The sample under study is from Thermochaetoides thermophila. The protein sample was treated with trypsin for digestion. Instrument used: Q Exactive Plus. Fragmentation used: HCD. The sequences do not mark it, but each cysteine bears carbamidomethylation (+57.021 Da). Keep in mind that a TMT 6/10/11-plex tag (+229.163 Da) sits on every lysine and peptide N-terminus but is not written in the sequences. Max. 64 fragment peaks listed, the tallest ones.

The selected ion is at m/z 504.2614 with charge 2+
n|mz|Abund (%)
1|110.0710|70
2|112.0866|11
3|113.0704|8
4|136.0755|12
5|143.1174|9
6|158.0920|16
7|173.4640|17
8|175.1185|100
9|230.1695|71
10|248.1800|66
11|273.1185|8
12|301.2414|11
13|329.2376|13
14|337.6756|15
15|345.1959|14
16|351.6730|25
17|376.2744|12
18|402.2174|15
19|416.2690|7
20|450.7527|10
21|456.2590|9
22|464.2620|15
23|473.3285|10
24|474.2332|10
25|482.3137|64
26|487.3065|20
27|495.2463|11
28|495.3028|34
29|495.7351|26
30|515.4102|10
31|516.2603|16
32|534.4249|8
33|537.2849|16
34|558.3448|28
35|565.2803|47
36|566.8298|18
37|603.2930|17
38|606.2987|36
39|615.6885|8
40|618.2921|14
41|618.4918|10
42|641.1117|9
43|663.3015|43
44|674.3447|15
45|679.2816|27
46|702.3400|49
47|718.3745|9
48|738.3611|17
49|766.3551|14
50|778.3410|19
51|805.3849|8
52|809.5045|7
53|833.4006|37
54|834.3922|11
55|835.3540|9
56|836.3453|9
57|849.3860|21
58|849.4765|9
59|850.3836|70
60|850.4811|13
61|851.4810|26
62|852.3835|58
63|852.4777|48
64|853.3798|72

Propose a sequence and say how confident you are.
VSAACN[Deamidated]R (prob. 99%)

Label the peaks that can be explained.
175.1185: y1, 679.2816: y6, 329.2376: b1, 416.2690: b2, 487.3065: b3, 558.3448: b4, 718.3745: b5, 833.4006: b6, 158.0920: y1-NH3, 273.1185: y2-NH3, 301.2414: a1, 112.0866: imm. R-NH3, 230.1695: intact tag